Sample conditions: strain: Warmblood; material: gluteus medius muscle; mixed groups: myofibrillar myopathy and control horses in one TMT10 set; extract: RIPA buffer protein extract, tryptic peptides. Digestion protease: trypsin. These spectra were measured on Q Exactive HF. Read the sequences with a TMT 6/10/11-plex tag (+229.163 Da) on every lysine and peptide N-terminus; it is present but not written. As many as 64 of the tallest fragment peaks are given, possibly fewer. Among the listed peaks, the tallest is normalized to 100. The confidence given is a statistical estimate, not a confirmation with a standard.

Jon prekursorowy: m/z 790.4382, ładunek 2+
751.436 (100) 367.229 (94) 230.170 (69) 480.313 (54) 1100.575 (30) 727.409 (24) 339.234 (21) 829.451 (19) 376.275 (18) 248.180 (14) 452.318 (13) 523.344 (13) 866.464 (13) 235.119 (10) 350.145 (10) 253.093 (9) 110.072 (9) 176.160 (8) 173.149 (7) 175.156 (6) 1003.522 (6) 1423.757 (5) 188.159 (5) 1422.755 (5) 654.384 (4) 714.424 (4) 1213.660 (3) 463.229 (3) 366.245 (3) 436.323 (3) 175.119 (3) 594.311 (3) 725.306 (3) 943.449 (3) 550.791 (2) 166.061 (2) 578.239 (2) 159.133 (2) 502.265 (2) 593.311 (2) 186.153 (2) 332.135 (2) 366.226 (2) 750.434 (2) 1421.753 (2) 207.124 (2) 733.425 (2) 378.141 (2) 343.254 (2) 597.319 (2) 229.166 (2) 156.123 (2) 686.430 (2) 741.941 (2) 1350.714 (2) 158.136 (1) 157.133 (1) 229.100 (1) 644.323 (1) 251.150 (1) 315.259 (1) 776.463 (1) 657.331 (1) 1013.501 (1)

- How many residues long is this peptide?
  It has 9 residues.

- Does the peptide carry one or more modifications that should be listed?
  No.

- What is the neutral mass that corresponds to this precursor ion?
  Result 1578.862 Da; calc: (m/z − 1.00728) × 2.

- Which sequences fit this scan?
  HLPHDPMFK
ID confidence: 99%

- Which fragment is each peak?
  110.072 = imm(H), 207.124 = int PH-CO, 229.100 = int PM, 230.170 = tag ion, 235.119 = int PH, 253.093 = int HD, 339.234 = a1, 350.145 = int PHD, 367.229 = b1, 376.275 = y1, 452.318 = a2, 463.229 = int LPHD, 480.313 = b2, 502.265 = y6^2, 523.344 = y2, 550.791 = y7^2, 578.239 = int PHDPM, 654.384 = y3, 686.430 = a4, 714.424 = b4, 725.306 = int PHDPMF, 733.425 = y4-H2O, 751.436 = y4, 829.451 = b5, 866.464 = y5, 1003.522 = y6, 1100.575 = y7, 1213.660 = y8

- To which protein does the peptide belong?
  Citrate synthase (CS, F6XMS1), residues 367 to 375 (not unique: other genes encoding it, 1).

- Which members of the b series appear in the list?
  b1, b2, b4 and b5.